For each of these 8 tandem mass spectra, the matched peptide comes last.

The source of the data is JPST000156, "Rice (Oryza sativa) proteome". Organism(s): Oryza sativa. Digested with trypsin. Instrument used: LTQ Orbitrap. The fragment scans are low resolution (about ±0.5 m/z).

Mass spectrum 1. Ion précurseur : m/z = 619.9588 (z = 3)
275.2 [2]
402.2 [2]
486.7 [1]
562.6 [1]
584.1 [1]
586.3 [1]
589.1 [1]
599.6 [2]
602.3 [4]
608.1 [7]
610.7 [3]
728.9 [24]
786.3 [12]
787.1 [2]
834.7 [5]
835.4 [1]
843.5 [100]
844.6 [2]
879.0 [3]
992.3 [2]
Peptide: TANDPVEDATVEEPDKK
Probability correct: 90%
Formula: C77H124N20O33
Error: -5.1 ppm
Intensity explained: 81%
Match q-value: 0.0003
Ion assignments: 275.2 = y2; 402.2 = b4; 728.9 = y13++; 786.3 = y14++; 843.5 = y15++; 879.0 = y16++

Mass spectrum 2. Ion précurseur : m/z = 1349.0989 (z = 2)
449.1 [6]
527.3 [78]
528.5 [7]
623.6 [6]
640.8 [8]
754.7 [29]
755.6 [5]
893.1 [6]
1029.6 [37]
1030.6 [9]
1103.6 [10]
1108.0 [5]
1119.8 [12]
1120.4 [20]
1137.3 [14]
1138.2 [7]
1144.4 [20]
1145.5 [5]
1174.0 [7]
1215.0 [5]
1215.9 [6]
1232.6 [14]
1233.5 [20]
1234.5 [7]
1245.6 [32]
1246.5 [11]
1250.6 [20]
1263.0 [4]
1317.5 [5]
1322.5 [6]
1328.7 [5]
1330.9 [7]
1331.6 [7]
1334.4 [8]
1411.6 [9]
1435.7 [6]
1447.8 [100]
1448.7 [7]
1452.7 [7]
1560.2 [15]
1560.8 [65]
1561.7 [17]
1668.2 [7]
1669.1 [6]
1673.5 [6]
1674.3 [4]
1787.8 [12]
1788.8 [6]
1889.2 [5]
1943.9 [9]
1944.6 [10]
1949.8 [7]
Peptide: FWDMDNTNILTTTDC(+57.02)DGGLPASPR
Probability correct: 99%
Formula: C114H173N31O41S2
Error: -0.5 ppm
Intensity explained: 79%
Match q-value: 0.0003
Taxon: Oryza sativa
Ion assignments: 449.1 = b3; 527.3 = y5; 528.5 = y5 isotope; 754.7 = y8; 755.6 = y8 isotope; 1029.6 = y10; 1030.6 = y10 isotope; 1120.4 = b9-NH3; 1137.3 = b9; 1138.2 = b9 isotope; 1144.4 = y11; 1145.5 = y11 isotope; 1232.6 = b10-H2O; 1233.5 = b10-NH3; 1234.5 = b10-NH3 isotope; 1245.6 = y12; 1246.5 = y12 isotope; 1250.6 = b10; 1328.7 = y13-H2O; 1334.4 = b11-NH3; 1435.7 = b12-NH3; 1447.8 = y14; 1448.7 = y14 isotope; 1452.7 = b12; 1560.8 = y15; 1561.7 = y15 isotope; 1787.8 = y17; 1788.8 = y17 isotope; 1889.2 = y18; 1943.9 = b16

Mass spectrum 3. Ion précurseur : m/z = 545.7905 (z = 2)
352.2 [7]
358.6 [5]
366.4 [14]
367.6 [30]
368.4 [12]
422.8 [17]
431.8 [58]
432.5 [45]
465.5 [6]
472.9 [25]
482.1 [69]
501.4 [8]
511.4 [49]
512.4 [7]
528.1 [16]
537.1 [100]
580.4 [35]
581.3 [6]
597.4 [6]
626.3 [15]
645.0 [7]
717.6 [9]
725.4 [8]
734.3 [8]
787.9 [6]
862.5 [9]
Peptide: VEHVDHARK
Probability correct: 99%
Formula: C46H75N17O14
Error: -1.4 ppm
Intensity explained: 62%
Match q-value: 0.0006
Ion assignments: 366.4 = b3; 422.8 = y7-H2O++; 431.8 = y7++; 465.5 = b4; 472.9 = b8++; 511.4 = y4; 512.4 = y4 isotope; 537.1 = prec-H2O++; 580.4 = b5; 581.3 = b5 isotope; 626.3 = y5; 717.6 = b6; 725.4 = y6; 862.5 = y7

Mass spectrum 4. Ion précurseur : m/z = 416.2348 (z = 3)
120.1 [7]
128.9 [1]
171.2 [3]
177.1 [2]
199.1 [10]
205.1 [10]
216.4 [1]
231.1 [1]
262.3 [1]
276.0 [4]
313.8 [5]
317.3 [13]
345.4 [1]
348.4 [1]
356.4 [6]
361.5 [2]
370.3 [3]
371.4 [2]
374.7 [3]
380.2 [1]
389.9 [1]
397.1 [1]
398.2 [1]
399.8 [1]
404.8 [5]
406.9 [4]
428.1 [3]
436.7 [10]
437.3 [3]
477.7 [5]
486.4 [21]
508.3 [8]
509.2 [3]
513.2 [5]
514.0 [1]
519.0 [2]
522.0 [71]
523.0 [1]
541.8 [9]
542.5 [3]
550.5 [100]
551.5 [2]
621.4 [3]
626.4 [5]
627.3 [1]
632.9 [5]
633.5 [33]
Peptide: FGAVNHIFVDK
Probability correct: 99%
Formula: C59H87N15O15
Error: +25.6 ppm
Intensity explained: 63%
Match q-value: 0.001
Ion assignments: 205.1 = b2; 276.0 = b3; 313.8 = b6++; 370.3 = b7++; 436.7 = y7++; 486.4 = y8++; 508.3 = y4; 509.2 = y4 isotope; 522.0 = y9++; 550.5 = y10++; 621.4 = y5; 626.4 = b6; 627.3 = b6 isotope

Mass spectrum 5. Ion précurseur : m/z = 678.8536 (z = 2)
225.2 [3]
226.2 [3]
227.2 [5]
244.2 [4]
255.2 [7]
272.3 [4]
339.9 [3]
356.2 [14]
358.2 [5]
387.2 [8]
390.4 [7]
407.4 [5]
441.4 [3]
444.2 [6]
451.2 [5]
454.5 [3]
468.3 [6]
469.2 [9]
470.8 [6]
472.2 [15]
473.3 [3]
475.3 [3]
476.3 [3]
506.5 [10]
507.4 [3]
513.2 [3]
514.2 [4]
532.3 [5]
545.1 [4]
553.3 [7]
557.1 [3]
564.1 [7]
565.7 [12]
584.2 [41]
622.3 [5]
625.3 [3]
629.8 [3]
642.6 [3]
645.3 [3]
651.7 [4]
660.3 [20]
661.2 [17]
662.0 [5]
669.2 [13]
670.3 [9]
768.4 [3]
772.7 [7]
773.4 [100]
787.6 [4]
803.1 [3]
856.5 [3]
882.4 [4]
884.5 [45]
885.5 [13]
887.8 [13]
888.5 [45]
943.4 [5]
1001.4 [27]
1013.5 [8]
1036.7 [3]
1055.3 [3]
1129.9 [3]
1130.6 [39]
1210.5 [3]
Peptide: IIELDPSNEQAK
Probability correct: 99%
Formula: C58H97N15O22
Error: -0.5 ppm
Intensity explained: 50%
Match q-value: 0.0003
Ion assignments: 227.2 = b2; 356.2 = b3; 387.2 = y7++; 441.4 = a4; 451.2 = b4-H2O; 469.2 = b4; 475.3 = y4; 565.7 = y10++; 584.2 = b5; 622.3 = y11++; 768.4 = b7; 773.4 = y7; 882.4 = b8; 888.5 = y8; 1001.4 = y9; 1130.6 = y10; 1210.5 = b11

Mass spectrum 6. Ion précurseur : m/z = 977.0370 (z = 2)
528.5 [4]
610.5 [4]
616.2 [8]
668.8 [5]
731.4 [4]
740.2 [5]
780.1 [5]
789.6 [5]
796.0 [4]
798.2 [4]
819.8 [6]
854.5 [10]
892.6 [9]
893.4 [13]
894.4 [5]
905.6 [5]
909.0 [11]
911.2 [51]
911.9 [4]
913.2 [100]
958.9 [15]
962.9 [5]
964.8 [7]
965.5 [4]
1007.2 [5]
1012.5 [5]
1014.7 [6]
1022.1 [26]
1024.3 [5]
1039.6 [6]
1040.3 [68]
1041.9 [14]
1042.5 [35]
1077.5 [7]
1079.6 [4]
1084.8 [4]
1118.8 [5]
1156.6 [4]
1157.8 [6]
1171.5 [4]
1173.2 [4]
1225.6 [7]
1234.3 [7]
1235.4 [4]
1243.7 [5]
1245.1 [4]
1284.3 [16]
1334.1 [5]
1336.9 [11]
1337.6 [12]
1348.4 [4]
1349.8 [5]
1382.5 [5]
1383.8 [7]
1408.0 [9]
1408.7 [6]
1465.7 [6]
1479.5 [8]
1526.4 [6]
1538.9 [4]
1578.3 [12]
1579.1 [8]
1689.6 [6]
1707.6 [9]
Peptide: LLSILEEIEPTVAAVEQV
Probability correct: 99%
Formula: C88H149N19O30
Error: -6.3 ppm
Intensity explained: 57%
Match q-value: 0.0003
Ion assignments: 616.2 = y6; 780.1 = b7-H2O; 893.4 = b8-H2O; 894.4 = b8-H2O isotope; 911.2 = b8; 913.2 = y9; 1022.1 = b9-H2O; 1024.3 = y10-H2O; 1040.3 = b9; 1042.5 = y10; 1284.3 = y12; 1337.6 = b12; 1408.7 = b13; 1479.5 = b14; 1526.4 = y14; 1689.6 = b16-H2O; 1707.6 = b16

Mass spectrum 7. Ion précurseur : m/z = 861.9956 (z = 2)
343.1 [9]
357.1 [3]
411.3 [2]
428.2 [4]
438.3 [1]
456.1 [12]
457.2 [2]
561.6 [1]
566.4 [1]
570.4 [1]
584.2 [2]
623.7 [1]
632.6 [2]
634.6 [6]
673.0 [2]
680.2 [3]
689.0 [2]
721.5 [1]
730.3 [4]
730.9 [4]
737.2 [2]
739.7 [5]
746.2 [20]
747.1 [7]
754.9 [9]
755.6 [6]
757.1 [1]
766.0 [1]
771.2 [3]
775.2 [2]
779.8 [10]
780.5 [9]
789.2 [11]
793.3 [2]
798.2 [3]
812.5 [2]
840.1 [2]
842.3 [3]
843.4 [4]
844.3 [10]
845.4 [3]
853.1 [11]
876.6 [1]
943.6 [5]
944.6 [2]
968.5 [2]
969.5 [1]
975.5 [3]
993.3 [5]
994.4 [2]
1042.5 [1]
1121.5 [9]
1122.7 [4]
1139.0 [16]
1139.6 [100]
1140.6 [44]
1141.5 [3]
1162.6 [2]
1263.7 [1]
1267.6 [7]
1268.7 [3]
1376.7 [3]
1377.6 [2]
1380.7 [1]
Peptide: VDQLKPVTSGHTLTVK
Probability correct: 99%
Formula: C76H131N21O24
Error: +5.3 ppm
Intensity explained: 69%
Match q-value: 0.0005
Taxon: Oryza sativa
Ion assignments: 343.1 = b3; 428.2 = a4; 456.1 = b4; 457.2 = b4 isotope; 584.2 = b5; 634.6 = y12++; 746.2 = y14-H2O++; 754.9 = y14++; 755.6 = y7; 780.5 = b7; 789.2 = b15++; 812.5 = y15++; 842.3 = y8; 853.1 = prec-H2O++; 943.6 = y9; 944.6 = y9 isotope; 1121.5 = y11-H2O; 1139.6 = y11; 1140.6 = y11 isotope; 1267.6 = y12; 1268.7 = y12 isotope; 1376.7 = b13; 1377.6 = b13 isotope

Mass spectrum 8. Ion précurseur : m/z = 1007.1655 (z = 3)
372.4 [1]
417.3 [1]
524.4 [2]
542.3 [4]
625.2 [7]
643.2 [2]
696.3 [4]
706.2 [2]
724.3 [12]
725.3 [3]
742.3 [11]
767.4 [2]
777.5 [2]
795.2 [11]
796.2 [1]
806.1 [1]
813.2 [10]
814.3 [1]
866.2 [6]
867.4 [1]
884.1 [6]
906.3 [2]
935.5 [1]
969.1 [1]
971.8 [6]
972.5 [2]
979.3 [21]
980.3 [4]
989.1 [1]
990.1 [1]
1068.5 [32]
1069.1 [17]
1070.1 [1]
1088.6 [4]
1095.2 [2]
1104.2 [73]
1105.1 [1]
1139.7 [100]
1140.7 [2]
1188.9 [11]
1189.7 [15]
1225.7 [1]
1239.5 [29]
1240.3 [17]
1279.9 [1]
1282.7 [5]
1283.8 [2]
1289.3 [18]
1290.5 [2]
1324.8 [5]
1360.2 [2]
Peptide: GGGEAAVTVAAIPDAETLNGHGGLLSEDELR
Probability correct: 90%
Formula: C127H207N37O48
Error: -4.9 ppm
Intensity explained: 77%
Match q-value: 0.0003
Ion assignments: 524.4 = b7-H2O; 542.3 = b7; 625.2 = b8-H2O; 696.3 = b16-H2O++; 724.3 = b9-H2O; 725.3 = b9-H2O isotope; 742.3 = b9; 795.2 = b10-H2O; 796.2 = b10-H2O isotope; 906.3 = y17++; 979.3 = b12-H2O; 980.3 = b12-H2O isotope; 1068.5 = y20++; 1088.6 = y10; 1104.2 = y21++; 1139.7 = y22++; 1188.9 = y23++; 1239.5 = y24++; 1282.7 = y12; 1283.8 = y12 isotope; 1289.3 = y25++; 1324.8 = y26++; 1360.2 = y27++